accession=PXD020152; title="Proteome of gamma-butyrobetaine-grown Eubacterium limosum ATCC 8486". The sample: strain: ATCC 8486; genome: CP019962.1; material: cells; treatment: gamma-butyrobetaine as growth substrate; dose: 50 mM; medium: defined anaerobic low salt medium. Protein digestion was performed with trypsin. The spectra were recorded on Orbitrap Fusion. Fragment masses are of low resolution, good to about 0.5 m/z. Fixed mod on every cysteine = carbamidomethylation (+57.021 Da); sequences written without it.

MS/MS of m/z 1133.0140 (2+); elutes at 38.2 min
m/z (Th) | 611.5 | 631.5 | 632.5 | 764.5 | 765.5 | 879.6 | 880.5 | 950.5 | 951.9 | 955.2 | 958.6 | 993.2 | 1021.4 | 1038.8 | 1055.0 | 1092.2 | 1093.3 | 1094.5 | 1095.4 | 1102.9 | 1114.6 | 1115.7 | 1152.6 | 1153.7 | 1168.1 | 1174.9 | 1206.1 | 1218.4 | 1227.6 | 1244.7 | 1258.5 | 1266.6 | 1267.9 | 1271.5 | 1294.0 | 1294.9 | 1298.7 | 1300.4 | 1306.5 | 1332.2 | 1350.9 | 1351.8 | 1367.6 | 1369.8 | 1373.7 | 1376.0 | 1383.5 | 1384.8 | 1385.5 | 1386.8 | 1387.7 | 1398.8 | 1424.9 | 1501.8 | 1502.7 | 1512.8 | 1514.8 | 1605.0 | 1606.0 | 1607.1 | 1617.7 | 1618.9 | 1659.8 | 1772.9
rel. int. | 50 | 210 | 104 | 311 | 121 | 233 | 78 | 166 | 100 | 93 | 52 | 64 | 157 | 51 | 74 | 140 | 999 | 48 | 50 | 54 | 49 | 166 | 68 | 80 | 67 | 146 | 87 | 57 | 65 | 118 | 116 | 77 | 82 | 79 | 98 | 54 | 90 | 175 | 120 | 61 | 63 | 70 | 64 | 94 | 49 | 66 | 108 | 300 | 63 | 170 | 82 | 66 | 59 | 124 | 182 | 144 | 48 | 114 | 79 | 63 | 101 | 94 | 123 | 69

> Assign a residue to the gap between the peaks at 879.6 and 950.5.
Between the peaks lies a gap of 70.9, matching alanine (A), for which the residue mass is 71.0.

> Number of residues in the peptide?
19 residues.

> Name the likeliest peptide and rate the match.
YSLEIFDMNMAADPYSELR
Confidence: 99%

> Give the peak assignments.
764.5: y6 | 879.6: y7 | 1386.8: b12 | 950.5: y8 | 1512.8: y13 | 1501.8: b13 | 1659.8: y14 | 765.5: y6 isotope | 1244.7: b10 | 951.9: y16²⁺ | 1369.8: b12-NH3 | 1298.7: b11-NH3 | 1387.7: b12 isotope | 880.5: y7 isotope | 1266.6: y11 | 1772.9: y15 | 1152.6: y10 | 1227.6: b10-NH3

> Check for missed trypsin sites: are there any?
No, none.